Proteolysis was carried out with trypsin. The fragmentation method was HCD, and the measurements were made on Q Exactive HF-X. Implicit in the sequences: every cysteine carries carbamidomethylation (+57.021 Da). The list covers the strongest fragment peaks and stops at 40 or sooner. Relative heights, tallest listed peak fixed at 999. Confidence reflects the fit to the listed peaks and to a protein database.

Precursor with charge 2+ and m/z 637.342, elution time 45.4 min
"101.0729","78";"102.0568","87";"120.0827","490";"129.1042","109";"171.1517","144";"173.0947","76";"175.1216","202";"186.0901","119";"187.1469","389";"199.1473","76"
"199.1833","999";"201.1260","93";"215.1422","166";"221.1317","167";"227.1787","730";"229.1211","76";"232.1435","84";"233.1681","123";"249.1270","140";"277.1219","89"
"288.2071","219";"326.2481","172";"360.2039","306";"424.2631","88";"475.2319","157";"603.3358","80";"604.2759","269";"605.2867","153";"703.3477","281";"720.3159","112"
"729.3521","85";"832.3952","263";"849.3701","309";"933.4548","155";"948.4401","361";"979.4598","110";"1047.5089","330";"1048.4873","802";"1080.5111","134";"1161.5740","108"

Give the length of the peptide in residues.
Residue count: 11.

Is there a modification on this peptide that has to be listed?
No, nothing to report.

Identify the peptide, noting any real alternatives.
LLVVEDDSDLR (confidence 99%)

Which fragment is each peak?
imm. E 102.06, internal-VV-CO 171.15, y1 175.12, internal-VV 199.15, a2 199.18, internal-VE-CO 201.13, b2 227.18, internal-VE 229.12, y2 288.21, b3 326.25, y7 849.37, y8 948.44, y9 1047.51

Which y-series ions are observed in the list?
y1, y2, y7, y8 and y9.

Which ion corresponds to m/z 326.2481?
m/z 326.2481 represents b3, namely the first 3 residues (LLV), charge 1+.